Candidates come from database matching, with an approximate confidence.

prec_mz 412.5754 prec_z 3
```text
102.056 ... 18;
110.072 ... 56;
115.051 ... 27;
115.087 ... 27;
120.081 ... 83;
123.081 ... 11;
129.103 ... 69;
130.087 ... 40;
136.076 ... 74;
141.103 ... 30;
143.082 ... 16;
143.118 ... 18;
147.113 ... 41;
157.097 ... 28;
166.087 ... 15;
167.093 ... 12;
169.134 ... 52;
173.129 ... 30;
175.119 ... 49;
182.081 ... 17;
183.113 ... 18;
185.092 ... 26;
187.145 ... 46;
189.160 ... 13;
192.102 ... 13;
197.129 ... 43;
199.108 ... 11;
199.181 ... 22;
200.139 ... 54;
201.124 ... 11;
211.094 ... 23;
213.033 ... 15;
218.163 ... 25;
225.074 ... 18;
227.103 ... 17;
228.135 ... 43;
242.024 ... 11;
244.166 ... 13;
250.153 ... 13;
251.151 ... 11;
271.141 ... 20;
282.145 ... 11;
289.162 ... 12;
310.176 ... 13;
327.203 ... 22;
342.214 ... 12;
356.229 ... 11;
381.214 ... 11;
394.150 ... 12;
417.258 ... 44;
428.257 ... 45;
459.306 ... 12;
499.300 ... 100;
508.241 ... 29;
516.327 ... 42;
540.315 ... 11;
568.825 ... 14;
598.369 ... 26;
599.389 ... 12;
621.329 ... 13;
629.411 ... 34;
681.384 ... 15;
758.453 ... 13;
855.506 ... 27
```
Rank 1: VPPSPELVK[GG]R 99%
Theoretical neutral mass: 1234.7034 Da; Error: +0.8 ppm; Explained intensity: 32%; Protein: Symplekin (SYMPK, Q92797); Residues: 867-876; Protein's organism: Homo sapiens; Measured neutral mass: 1234.704 Da; Order taken from the database: P3-S4
Ion assignments: imm E 102.06 | a(2) 169.13 | y(1) 175.12 | b(2) 197.13 | y(3)-NH3++ 250.15 | int(PPS) 282.15 | b(4) 381.21 | y(2) 417.26 | y(6)++ 428.26 | y(3)-NH3 499.30 | int(PPSPE) 508.24 | y(3) 516.33 | y(9)++ 568.83 | int(PPSPEL) 621.33 | y(4) 629.41 | y(5) 758.45 | y(6) 855.51

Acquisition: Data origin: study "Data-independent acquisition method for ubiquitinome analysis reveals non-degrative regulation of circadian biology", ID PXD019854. Species of origin: Homo sapiens. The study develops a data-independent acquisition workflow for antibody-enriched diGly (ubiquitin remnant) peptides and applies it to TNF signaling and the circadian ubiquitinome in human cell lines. Conditions of this sample: strain: U2OS; material: cells; treatment: MG132 (proteasome inhibitor); dose: 10 µM; time: 4 h; medium: DMEM with 10% fetal bovine serum; extract: diGly (K-ε-GG) antibody enrichment; fraction: pool P1. Enzyme used for proteolysis: trypsin. Tandem mass spectra were obtained on Q Exactive by means of HCD fragmentation.